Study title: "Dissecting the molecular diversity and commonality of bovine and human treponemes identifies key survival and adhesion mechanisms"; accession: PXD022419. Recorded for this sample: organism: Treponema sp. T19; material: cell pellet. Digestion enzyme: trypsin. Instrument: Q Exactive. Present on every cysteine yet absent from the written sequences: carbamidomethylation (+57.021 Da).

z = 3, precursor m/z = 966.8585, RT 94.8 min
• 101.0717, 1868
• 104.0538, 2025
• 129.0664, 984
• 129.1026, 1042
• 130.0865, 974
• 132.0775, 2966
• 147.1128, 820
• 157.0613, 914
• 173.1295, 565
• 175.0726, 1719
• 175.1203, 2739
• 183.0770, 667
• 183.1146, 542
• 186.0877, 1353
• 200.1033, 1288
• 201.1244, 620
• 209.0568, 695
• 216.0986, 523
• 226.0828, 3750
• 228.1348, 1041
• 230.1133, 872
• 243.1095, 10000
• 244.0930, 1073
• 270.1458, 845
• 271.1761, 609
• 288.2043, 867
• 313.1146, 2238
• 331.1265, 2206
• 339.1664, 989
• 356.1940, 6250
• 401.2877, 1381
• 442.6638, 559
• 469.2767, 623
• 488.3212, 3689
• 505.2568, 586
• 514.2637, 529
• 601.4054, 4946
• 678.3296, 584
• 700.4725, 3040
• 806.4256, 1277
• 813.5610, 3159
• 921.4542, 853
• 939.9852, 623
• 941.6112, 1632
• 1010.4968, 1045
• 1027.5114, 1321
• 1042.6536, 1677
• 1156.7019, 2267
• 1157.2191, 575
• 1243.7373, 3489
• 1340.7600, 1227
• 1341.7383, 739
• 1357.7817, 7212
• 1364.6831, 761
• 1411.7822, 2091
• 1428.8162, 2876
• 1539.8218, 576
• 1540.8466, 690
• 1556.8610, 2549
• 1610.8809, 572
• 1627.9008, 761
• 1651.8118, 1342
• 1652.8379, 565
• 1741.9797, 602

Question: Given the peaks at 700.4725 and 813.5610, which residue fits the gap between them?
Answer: A residue mass of 113.0841, that of leucine or isoleucine (L/I), matches the observed gap of 113.0885.

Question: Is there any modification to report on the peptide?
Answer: No, none.

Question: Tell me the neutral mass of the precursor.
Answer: It comes to 2897.554 Da, via (m/z − 1.00728) × 3.

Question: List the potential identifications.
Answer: NQILNQSGTAMLAQANSNTQLVLSLLR (99%)

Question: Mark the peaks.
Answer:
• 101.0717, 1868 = imm Q
• 104.0538, 2025 = imm M
• 129.0664, 984 = unknown
• 129.1026, 1042 = unknown
• 130.0865, 974 = unknown
• 132.0775, 2966 = unknown
• 147.1128, 820 = unknown
• 157.0613, 914 = unknown
• 173.1295, 565 = internal LS-28
• 175.0726, 1719 = unknown
• 175.1203, 2739 = y1
• 183.0770, 667 = unknown
• 183.1146, 542 = internal LS-18
• 186.0877, 1353 = internal AN
• 200.1033, 1288 = internal AQ
• 201.1244, 620 = internal LS
• 209.0568, 695 = unknown
• 216.0986, 523 = internal QS
• 226.0828, 3750 = b2-17
• 228.1348, 1041 = internal LN
• 230.1133, 872 = internal TQ
• 243.1095, 10000 = b2
• 244.0930, 1073 = unknown
• 270.1458, 845 = unknown
• 271.1761, 609 = y2-17
• 288.2043, 867 = y2
• 313.1146, 2238 = unknown
• 331.1265, 2206 = unknown
• 339.1664, 989 = b3-17
• 356.1940, 6250 = b3
• 401.2877, 1381 = y3
• 442.6638, 559 = unknown
• 469.2767, 623 = b4
• 488.3212, 3689 = y4
• 505.2568, 586 = unknown
• 514.2637, 529 = unknown
• 601.4054, 4946 = y5
• 678.3296, 584 = unknown
• 700.4725, 3040 = y6
• 806.4256, 1277 = unknown
• 813.5610, 3159 = y7
• 921.4542, 853 = unknown
• 939.9852, 623 = unknown
• 941.6112, 1632 = y8
• 1010.4968, 1045 = b10-17
• 1027.5114, 1321 = b10
• 1042.6536, 1677 = y9
• 1156.7019, 2267 = y10
• 1157.2191, 575 = unknown
• 1243.7373, 3489 = y11
• 1340.7600, 1227 = y12-17
• 1341.7383, 739 = unknown
• 1357.7817, 7212 = y12
• 1364.6831, 761 = unknown
• 1411.7822, 2091 = y13-17
• 1428.8162, 2876 = y13
• 1539.8218, 576 = unknown
• 1540.8466, 690 = unknown
• 1556.8610, 2549 = y14
• 1610.8809, 572 = y15-17
• 1627.9008, 761 = y15
• 1651.8118, 1342 = unknown
• 1652.8379, 565 = unknown
• 1741.9797, 602 = unknown

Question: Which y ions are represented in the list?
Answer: y1, y2, y3, y4, y5, y6, y7, y8, y9, y10, y11, y12, y13, y14 and y15.

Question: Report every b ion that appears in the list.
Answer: b2, b3, b4 and b10.